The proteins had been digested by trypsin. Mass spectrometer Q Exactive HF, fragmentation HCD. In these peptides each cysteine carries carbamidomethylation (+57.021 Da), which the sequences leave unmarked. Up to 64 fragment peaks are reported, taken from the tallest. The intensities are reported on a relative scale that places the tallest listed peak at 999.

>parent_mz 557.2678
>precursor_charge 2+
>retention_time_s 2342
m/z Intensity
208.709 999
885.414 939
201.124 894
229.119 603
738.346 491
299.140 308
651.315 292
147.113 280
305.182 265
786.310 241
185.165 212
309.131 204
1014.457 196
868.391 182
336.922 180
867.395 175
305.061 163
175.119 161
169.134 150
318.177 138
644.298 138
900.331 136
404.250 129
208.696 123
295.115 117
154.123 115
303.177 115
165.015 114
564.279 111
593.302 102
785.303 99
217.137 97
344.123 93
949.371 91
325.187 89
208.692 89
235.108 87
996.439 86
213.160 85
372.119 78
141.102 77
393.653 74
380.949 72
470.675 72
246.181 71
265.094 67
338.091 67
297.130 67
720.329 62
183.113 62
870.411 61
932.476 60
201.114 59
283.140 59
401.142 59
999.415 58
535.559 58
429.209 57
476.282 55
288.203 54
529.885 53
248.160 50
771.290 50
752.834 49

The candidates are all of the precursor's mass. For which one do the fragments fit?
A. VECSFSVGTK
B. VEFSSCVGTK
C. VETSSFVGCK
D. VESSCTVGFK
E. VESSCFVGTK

Option B.

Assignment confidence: 0.99
Peak labels: 147.113 is y1 +K; 248.160 is y2 +T; 305.182 is y3 +G; 404.250 is y4 +V; 564.279 is y5 +C; 651.315 is y6 +S; 738.346 is y7 +S; 885.414 is y8 +F; 1014.457 is y9 +E; 229.119 is b2 +VE; 720.329 is y7-H2O; 868.391 is y8-NH3; 996.439 is y9-H2O; 201.124 is a2; 235.108 is internal FS